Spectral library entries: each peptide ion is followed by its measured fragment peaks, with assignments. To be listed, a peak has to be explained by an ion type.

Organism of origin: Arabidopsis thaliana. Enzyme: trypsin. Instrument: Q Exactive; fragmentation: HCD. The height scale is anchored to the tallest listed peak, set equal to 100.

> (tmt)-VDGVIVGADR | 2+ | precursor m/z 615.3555
Ion at 157.1083, int. 2 (y1-H2O);
Ion at 158.0923, int. 10 (y1-NH3);
Ion at 175.1186, int. 100 (y1);
Ion at 213.1588, int. 2 (int(VI));
Ion at 230.1696, int. 51 (tag ion);
Ion at 244.0922, int. 2 (int(GAD));
Ion at 270.1815, int. 4 (int(GVI));
Ion at 272.1226, int. 6 (int(DGV));
Ion at 273.1186, int. 19 (y2-NH3);
Ion at 290.1469, int. 3 (y2);
Ion at 301.2416, int. 21 (a1);
Ion at 329.2376, int. 23 (b1);
Ion at 343.1617, int. 4 (int(VGAD));
Ion at 344.1576, int. 6 (y3-NH3);
Ion at 361.1822, int. 2 (y3);
Ion at 385.2069, int. 3 (int(DGVI));
Ion at 401.1768, int. 13 (y4-NH3);
Ion at 418.2025, int. 9 (y4);
Ion at 444.2644, int. 56 (b2);
Ion at 500.2433, int. 8 (y5-NH3);
Ion at 501.2903, int. 13 (b3);
Ion at 517.2714, int. 7 (y5);
Ion at 572.3609, int. 20 (a4);
Ion at 600.3547, int. 61 (b4);
Ion at 606.3516, int. 15 (prec-H2O++);
Ion at 613.3321, int. 3 (y6-NH3);
Ion at 630.3559, int. 14 (y6);
Ion at 685.4468, int. 7 (a5);
Ion at 713.4385, int. 71 (b5);
Ion at 729.4294, int. 5 (y7);
Ion at 769.4266, int. 2 (y8-NH3);
Ion at 784.5154, int. 3 (a6);
Ion at 786.4462, int. 97 (y8);
Ion at 812.5085, int. 28 (b6);
Ion at 869.5280, int. 17 (b7);
Ion at 901.4731, int. 48 (y9);
Ion at 940.5680, int. 9 (b8);
Ion at 1055.5872, int. 46 (b9)
Certainty: confident, 99%

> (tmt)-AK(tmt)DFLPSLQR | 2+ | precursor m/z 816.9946
Ion at 175.1185, int. 37 (y1);
Ion at 230.1698, int. 100 (tag ion);
Ion at 286.1483, int. 7 (y2-NH3);
Ion at 301.2040, int. 8 (b1);
Ion at 517.3235, int. 15 (b5++);
Ion at 583.3146, int. 8 (y5-NH3);
Ion at 600.3494, int. 23 (y5);
Ion at 609.3736, int. 14 (b7++);
Ion at 713.4257, int. 9 (y6);
Ion at 729.9344, int. 24 (b9++);
Ion at 773.4914, int. 51 (b3);
Ion at 807.9874, int. 26 (prec-H2O++);
Ion at 808.4884, int. 51 (prec-NH3++);
Ion at 860.4973, int. 68 (y7);
Ion at 920.5577, int. 16 (b4);
Ion at 975.5247, int. 13 (y8);
Ion at 1033.6500, int. 36 (b5);
Ion at 1458.8555, int. 25 (b9)
Certainty: confident, 99%

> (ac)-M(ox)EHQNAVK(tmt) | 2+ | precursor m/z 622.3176
Ion at 110.0711, int. 100 (imm(H));
Ion at 190.0498, int. 15 (b1);
Ion at 230.1691, int. 77 (tag ion);
Ion at 376.2729, int. 26 (y1);
Ion at 456.1516, int. 13 (b3);
Ion at 475.3408, int. 18 (y2);
Ion at 546.3741, int. 19 (y3);
Ion at 590.3183, int. 31 (prec-CH4SO++);
Ion at 660.4152, int. 45 (y4);
Ion at 771.4479, int. 15 (y5-NH3);
Ion at 788.4769, int. 22 (y5)
Certainty: confident, 99%

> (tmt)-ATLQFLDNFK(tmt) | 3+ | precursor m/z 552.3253
Ion at 120.0807, int. 37 (imm(F));
Ion at 201.1222, int. 1 (int(LD-CO));
Ion at 229.1183, int. 3 (int(LD));
Ion at 230.0772, int. 3 (int(DN));
Ion at 230.1698, int. 14 (tag ion);
Ion at 233.1646, int. 5 (int(FL-CO));
Ion at 261.1584, int. 2 (int(FL));
Ion at 273.2120, int. 1 (a1);
Ion at 301.2070, int. 5 (b1);
Ion at 343.1628, int. 1 (int(LDN));
Ion at 374.2617, int. 1 (a2);
Ion at 376.2747, int. 39 (y1);
Ion at 384.2433, int. 3 (b2-H2O);
Ion at 402.2542, int. 23 (b2);
Ion at 487.3428, int. 5 (a3);
Ion at 497.3271, int. 2 (b3-H2O);
Ion at 505.3320, int. 1 (y2-H2O);
Ion at 515.3384, int. 38 (b3);
Ion at 523.3433, int. 24 (y2);
Ion at 615.4019, int. 10 (a4);
Ion at 620.3610, int. 6 (y3-NH3);
Ion at 637.3871, int. 27 (y3);
Ion at 643.3972, int. 100 (b4);
Ion at 734.3986, int. 4 (y4-H2O);
Ion at 735.3876, int. 21 (y4-NH3);
Ion at 752.4134, int. 40 (y4);
Ion at 762.4729, int. 10 (a5);
Ion at 773.4420, int. 5 (b5-NH3);
Ion at 790.4656, int. 42 (b5);
Ion at 847.4876, int. 2 (y5-H2O);
Ion at 848.4705, int. 5 (y5-NH3);
Ion at 865.4963, int. 7 (y5);
Ion at 903.5517, int. 3 (b6);
Ion at 1012.5649, int. 3 (y6);
Ion at 1018.5764, int. 5 (b7);
Ion at 1132.6129, int. 1 (b8)
Certainty: confident, 99%